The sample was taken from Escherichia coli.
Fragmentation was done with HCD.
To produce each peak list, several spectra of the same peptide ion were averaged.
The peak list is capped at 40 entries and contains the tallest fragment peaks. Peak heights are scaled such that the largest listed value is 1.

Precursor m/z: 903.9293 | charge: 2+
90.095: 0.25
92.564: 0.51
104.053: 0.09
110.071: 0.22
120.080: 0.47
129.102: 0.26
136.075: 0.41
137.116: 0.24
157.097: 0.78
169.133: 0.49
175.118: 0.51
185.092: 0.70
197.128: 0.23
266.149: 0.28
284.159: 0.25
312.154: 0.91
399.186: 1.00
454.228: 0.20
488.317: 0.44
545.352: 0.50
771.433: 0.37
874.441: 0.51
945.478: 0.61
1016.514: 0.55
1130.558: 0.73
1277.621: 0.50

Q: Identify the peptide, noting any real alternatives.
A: SPVDMFNAACGPESLIR
Confidence: 99%

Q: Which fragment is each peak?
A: y1 = 175.118, y4 = 488.317, y7 = 771.433, y8 = 874.441, y9 = 945.478, y10 = 1016.514, y11 = 1130.558, y12 = 1277.621, b2 = 185.092, b3 = 284.159, b4 = 399.186, b3-H2O = 266.149, a2 = 157.097, int. PV-CO = 169.133, int. PV = 197.128, int. PVD = 312.154, imm(M) = 104.053, imm(F) = 120.080

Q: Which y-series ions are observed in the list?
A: y1, y4, y7, y8, y9, y10, y11 and y12.

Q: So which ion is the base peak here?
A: The ion observed at m/z 399.186 is b4. It represents the first 4 residues (SPVD), charge 1+.